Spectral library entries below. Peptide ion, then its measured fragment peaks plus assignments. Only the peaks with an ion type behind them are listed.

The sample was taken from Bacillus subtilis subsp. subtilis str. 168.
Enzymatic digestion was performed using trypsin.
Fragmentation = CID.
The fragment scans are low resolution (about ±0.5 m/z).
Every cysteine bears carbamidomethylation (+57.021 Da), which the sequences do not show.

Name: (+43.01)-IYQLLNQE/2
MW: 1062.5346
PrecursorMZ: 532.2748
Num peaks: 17
276.18 11 y2
292.19 16 a2
320.28 12 b2
390.21 68 y3
448.30 20 b3
503.30 37 y4
523.15 35 parent-H2O(2+)
561.41 100 b4
599.39 9 y5-NH3
616.39 25 y5
674.41 100 b5
744.51 19 y6
788.45 10 b6
889.50 8 y7-H2O
890.53 18 y7-NH3
907.56 64 y7
916.57 33 b7
How sure: high, 90%

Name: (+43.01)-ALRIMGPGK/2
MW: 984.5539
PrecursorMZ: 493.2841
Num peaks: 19
283.21 6 y3-H2O
301.14 25 y3
340.19 7 y4-H2O
358.18 42 y4
359.13 5 y4 iso1
384.22 18 b3
436.27 13 y8(2+)
469.28 8 a4
484.56 100 parent-H2O(2+)
602.37 13 y6
628.33 62 b5
629.38 17 b5 iso1
668.31 4 b6-NH3
685.35 48 b6
686.37 15 b6 iso1
741.38 4 y7-NH3
758.50 6 y7
839.47 25 b8
840.52 8 b8 iso1
How sure: high, 85%

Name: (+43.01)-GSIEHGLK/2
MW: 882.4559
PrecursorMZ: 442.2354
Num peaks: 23
147.16 3 y1
260.25 1 y2
283.18 5 b3-H2O
301.18 3 b3
317.18 8 y3
348.87 11 y6(2+)
383.27 4 y7-H2O(2+)
392.34 15 y7(2+)
430.24 3 b4
433.57 100 parent-H2O(2+)
434.20 22 parent-NH3(2+)
454.30 11 y4
455.29 1 y4 iso1
565.45 3 y5-H2O
567.43 3 b5
583.36 28 y5
584.36 6 y5 iso1
624.33 2 b6
696.54 5 y6
697.51 1 y6 iso1
720.42 3 b7-NH3
737.48 8 b7
738.48 2 b7 iso1
How sure: high, 85%